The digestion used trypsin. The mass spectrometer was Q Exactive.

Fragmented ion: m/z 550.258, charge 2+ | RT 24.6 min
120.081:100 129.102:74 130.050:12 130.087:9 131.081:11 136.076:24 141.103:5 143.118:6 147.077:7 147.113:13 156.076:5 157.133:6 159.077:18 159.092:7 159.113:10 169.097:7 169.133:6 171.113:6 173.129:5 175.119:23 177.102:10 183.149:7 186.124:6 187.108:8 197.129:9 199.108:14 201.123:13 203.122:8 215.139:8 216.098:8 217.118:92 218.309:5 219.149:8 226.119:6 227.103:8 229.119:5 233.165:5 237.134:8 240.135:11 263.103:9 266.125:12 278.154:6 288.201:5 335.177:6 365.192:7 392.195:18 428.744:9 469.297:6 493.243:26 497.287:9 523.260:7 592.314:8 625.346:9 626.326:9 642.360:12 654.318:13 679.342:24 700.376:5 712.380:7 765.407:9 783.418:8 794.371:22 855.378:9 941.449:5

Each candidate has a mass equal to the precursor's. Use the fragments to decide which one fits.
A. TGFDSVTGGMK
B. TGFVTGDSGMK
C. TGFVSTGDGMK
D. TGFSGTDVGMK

A: TGFDSVTGGMK.

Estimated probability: 99%
Interpreted peaks:
m/z 120.081: imm(F)
m/z 129.102: y1-H2O
m/z 493.243: y5
m/z 679.342: y7
m/z 794.371: y8
m/z 159.077: b2
m/z 392.195: y4
m/z 147.113: y1
m/z 131.081: a2
m/z 130.087: y1-NH3
m/z 592.314: y6
m/z 216.098: internal TGG
m/z 335.177: y3
m/z 278.154: y2
m/z 941.449: y9